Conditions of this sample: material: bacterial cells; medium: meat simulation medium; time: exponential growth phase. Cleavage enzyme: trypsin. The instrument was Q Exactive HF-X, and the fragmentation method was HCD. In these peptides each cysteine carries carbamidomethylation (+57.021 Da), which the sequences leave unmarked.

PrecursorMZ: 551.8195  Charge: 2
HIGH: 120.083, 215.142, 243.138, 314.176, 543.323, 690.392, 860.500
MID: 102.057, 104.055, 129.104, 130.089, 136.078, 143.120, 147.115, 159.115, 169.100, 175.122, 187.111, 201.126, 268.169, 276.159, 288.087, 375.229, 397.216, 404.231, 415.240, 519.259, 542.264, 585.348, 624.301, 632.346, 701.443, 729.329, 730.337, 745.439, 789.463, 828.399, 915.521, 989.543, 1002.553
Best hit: IEAVFPAVEK [99%]
PTMs: none
Molecular formula: C52H83N11O15
Calculated mass: 1101.6070 Da
Mass error: +15.8 ppm
Cleavages seen: 8 of 9
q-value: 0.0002
Protein: Putative transcriptional regulator/sugar kinase, ROK familly (BTBSAS_50114, A0A1D2LPF9)
Position in protein: 292-301
Protein's organism: Brochothrix thermosphacta
Interpreted peaks:
102.057,imm(E)
120.083,imm(F)
129.104,y1-H2O
130.089,y1-NH3
147.115,y1
169.100,int(PA)
215.142,a2
243.138,b2
268.169,int(PAV)
276.159,y2
314.176,b3
375.229,y3
397.216,int(PAVE)
415.240,int(AVFP)
543.323,y5
690.392,y6
789.463,y7
860.500,y8
989.543,y9